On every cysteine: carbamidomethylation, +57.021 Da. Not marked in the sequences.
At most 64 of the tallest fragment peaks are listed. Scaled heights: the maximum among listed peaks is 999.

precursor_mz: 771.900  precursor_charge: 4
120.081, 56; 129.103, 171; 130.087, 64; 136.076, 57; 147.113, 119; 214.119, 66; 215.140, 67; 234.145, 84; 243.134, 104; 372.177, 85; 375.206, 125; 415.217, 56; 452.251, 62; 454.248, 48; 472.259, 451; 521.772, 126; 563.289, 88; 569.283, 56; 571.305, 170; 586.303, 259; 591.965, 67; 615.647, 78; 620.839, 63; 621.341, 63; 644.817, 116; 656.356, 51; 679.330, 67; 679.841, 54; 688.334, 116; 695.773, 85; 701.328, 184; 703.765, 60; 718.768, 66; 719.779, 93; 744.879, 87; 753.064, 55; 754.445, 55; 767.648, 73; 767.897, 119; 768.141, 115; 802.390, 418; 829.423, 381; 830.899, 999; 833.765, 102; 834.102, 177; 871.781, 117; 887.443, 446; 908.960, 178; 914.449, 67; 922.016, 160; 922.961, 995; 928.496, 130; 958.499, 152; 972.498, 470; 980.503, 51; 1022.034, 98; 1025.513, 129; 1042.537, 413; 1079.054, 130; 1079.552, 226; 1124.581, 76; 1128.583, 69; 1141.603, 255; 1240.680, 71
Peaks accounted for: 147.113 = y1+ | 375.206 = y3+ | 472.259 = y4+ | 586.303 = y5+ | 701.328 = y6+ | 829.423 = y7+ | 415.217 = y7++ | 928.496 = y8+ | 1042.537 = y9+ | 521.772 = y9++ | 1141.603 = y10+ | 571.305 = y10++ | 1240.680 = y11+ | 620.839 = y11++ | 656.356 = y12++ | 980.503 = y18++ | 563.289 = b9++ | 644.817 = b10++ | 688.334 = b11++ | 744.879 = b12++ | 802.390 = b13++ | 830.899 = b14++ | 887.443 = b15++ | 591.965 = b15+++ | 922.961 = b16++ | 615.647 = b16+++ | 972.498 = b17++ | 1022.034 = b18++ | 1079.054 = b19++ | 1128.583 = b20++ | 833.765 = b22+++ | 871.781 = b23+++ | 129.103 = y1-H2O+ | 130.087 = y1-NH3+ | 454.248 = y4-H2O+ | 569.283 = y5-NH3+ | 1025.513 = y9-NH3+ | 1124.581 = y10-NH3+ | 679.330 = b11-H2O++ | 914.449 = b16-NH3++ | 767.648 = prec-NH3++++ | 214.119 = int(VN) | 136.076 = Y immonium | 621.341 = y11++ isotope | 767.897 = prec-NH3++++ isotope | 768.141 = prec-NH3++++ 2nd isotope | 834.102 = b22+++ isotope | 1079.552 = b19++ isotope
Likeliest peptide: RGMYRYNALYSLDGLAVVNVKDNPPMK
Match probability: 99%
Chemical formula: C137H218N38O39S2
Cleavages seen: 17 of 26
Protein's organism: Homo sapiens
Order taken from the database: R1-L9, P25-M26

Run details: The sample was obtained from Homo sapiens. The digestion used trypsin. Fragmentation was carried out by HCD.